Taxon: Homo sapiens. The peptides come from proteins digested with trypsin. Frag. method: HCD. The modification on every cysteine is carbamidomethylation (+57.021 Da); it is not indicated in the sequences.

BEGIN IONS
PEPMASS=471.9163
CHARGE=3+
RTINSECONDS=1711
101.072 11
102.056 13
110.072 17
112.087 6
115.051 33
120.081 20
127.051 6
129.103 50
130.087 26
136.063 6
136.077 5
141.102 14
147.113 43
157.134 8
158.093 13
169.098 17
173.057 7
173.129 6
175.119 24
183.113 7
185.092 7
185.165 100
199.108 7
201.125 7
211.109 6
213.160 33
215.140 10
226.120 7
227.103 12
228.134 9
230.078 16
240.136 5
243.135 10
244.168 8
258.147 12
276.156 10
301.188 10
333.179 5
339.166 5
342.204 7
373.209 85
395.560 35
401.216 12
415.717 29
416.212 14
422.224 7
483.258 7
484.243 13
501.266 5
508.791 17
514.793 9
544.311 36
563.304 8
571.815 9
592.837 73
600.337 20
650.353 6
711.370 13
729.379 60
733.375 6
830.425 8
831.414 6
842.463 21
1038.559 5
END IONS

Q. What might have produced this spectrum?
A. {"GGDPALIRETQEK": 0.99}

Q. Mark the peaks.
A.
- 101.072: imm(Q)
- 102.056: imm(E)
- 112.087: imm(R-NH3)
- 115.051: b2
- 129.103: y1-H2O
- 130.087: y1-NH3
- 147.113: y1
- 230.078: b3
- 258.147: y2-H2O
- 276.156: y2
- 395.560: y10^3+
- 508.791: y8^2+
- 544.311: y9^2+
- 592.837: y10^2+
- 650.353: y11^2+
Probably co-isolated: VLEVQPEK (2+), giving b2 213.160, b3 342.204, y3 373.209, y4 501.266, y5 600.337, y6 729.379, y7 842.463